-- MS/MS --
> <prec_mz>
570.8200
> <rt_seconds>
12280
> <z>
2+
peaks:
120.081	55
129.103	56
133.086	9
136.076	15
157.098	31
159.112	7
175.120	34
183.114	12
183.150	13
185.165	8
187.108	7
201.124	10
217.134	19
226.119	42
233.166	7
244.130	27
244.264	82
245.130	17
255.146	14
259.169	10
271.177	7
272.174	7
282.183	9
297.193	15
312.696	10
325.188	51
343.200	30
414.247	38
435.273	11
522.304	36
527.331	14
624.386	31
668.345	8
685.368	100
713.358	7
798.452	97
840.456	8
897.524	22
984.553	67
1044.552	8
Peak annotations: y1 = 175.120, y3 = 435.273, y4 = 522.304, y5 = 685.368, y6 = 798.452, y7 = 897.524, y8 = 984.553, b1 = 157.098, b2 = 244.130, b3 = 343.200, y2-NH3 = 271.177, y5-NH3 = 668.345, b2-H2O = 226.119, b3-H2O = 325.188, a1 = 129.103, internal-SV-CO = 159.112, internal-SV = 187.108, Imm-F = 120.081, Imm-Y = 136.076
Interpretation: (+43.01)-ISVLYSFLR - 0.90
Chemical formula: C54H85N13O14
Precursor mass error: -7.4 ppm
Matched intensity: 67%
Backbone bonds with an ion: 7 of 8
From protein: Probable ATP-dependent RNA helicase DDX10 (DDX10, Q13206)
Location: 301-309
Precursor neutral mass: 1139.625 Da
Residues whose order the peaks leave open: F7-L8

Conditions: Sample source (organism): Homo sapiens. Experimental condition: run type: fraction series; strain: HEK293; material: cells; dose: 250 µg peptide; fraction: 04. Digestion was done with trypsin. Tandem mass spectra were obtained by HCD.